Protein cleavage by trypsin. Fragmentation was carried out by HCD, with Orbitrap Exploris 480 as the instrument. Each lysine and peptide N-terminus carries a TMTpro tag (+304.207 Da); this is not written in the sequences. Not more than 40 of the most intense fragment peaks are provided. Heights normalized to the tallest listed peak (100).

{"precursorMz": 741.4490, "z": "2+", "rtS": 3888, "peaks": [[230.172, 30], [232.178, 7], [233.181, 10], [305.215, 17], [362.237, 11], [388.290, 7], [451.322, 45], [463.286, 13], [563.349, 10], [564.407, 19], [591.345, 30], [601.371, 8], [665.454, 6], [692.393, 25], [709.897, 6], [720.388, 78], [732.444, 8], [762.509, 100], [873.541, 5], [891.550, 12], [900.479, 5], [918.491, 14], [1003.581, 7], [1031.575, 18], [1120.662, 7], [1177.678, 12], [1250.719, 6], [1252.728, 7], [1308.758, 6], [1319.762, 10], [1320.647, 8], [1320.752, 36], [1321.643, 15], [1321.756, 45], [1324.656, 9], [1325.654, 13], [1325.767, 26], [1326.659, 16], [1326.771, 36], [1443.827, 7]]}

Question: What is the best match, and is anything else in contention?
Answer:
1. GTQEPTLK (99%)

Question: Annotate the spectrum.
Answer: y1 (451.322), y2 (564.407), y3 (665.454), y4 (762.509), y5 (891.550), y7 (1120.662), b1 (362.237), b2 (463.286), b3 (591.345), b4 (720.388), b6 (918.491), b7 (1031.575), y5-H2O (873.541), b6-H2O (900.479), a3 (563.349), a4 (692.393), a7 (1003.581), p-H2O 2+ (732.444), cleaved tag (305.215)

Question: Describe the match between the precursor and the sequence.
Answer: +5.9 ppm, based on a calculated m/z of 741.4446.

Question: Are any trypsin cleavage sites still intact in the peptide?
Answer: Count: 0.

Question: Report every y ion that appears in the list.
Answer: y1, y2, y3, y4, y5 and y7.

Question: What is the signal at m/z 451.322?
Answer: That's y1 at m/z 451.322, in other words the last residue (K), charge 1+.